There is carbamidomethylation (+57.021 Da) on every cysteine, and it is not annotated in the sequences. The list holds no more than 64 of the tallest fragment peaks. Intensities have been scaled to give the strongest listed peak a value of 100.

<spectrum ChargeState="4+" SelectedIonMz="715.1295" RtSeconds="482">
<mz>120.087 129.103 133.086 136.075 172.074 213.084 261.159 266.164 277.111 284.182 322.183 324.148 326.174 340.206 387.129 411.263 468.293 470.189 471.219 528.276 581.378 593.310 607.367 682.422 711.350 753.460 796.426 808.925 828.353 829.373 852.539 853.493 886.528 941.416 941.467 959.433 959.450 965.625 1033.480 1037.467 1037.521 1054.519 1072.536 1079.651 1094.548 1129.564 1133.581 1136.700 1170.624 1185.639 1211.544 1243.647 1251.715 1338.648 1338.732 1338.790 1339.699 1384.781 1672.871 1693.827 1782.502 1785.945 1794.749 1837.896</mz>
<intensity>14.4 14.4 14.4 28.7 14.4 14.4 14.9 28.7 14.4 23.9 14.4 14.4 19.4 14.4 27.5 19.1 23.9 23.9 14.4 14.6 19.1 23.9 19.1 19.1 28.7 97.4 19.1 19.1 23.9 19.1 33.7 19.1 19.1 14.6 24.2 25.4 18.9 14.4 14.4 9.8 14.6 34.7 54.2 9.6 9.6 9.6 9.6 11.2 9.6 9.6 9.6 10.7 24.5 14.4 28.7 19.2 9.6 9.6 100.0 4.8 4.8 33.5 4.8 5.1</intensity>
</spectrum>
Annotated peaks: 468.293 -> y4 | 581.378 -> y5 | 682.422 -> y6 | 753.460 -> y7 | 852.539 -> y8 | 965.625 -> y9 | 1079.651 -> y10 | 1136.700 -> y11 | 1251.715 -> y12 | 1338.732 -> y13 | 1672.871 -> y16 | 1785.945 -> y17 | 959.450 -> b8 | 1072.536 -> b9 | 1185.639 -> b10 | 593.310 -> b10^2 | 129.103 -> y1-18 | 266.164 -> y2-18 | 387.129 -> b3-18 | 828.353 -> b7-18 | 471.219 -> b8-18^2 | 1054.519 -> b9-18 | 1338.648 -> b12-18 | 1243.647 -> b23-17^2 | 326.174 -> internal-PDL | 136.075 -> immonium Y
Best match: EM[+15.9949]QTKPDLIIGNYSDGNLVATLLAHK - 90%
PTMs: oxidation on M2 | Formula: C125H205N33O41S | Matched intensity: 57%

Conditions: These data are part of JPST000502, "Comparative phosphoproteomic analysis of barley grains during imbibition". Experimental condition: organism: Hordeum vulgare; strain: Golden Promise; material: embryo; extract: phosphopeptide enrichment (HAMMOC, titania). Digestion of the proteins employed trypsin. These spectra were measured on TripleTOF 5600.